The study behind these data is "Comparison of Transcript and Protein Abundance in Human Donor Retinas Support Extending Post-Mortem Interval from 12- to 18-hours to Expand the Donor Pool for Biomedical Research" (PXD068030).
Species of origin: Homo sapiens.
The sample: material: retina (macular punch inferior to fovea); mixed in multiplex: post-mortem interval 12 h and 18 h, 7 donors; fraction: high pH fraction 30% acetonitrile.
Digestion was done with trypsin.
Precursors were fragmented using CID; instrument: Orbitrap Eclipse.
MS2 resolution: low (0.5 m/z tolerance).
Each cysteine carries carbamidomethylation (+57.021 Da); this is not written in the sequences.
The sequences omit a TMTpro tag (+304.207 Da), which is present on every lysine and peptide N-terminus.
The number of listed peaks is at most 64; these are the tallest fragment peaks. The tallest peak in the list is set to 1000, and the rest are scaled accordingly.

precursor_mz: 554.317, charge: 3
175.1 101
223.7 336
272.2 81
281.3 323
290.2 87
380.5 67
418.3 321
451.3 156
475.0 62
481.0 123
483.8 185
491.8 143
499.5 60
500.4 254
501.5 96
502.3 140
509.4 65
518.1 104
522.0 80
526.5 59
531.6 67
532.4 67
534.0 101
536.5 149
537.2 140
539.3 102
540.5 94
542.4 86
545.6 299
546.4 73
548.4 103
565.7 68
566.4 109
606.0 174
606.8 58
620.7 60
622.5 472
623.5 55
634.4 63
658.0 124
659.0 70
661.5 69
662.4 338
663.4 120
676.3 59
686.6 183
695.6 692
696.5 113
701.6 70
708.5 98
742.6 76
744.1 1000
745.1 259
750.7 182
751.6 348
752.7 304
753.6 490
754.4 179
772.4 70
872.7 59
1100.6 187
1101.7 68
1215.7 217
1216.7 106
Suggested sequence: LPFPIIDDRN[Deamidated]R (0.99)
PTMs: deamidation on N10; Theoretical neutral mass: 1659.9269 Da; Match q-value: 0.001
Ions assigned:
| m/z | ion |
|---|---|
| 175.1 | y1 |
| 223.7 | y3²⁺ |
| 281.3 | y4²⁺ |
| 290.2 | y2 |
| 418.3 | b1 |
| 500.4 | y8²⁺ |
| 548.4 | p-H2O³⁺ |
| 622.5 | y10²⁺ |
| 634.4 | a3 |
| 662.4 | b3 |
| 663.4 | b3+i |
| 676.3 | y5 |
| 686.6 | b9²⁺ |
| 744.1 | b10²⁺ |
| 772.4 | y6-NH3 |
| 872.7 | b5 |
| 1100.6 | b7 |
| 1101.7 | b7+i |
| 1215.7 | b8 |
| 1216.7 | b8+i |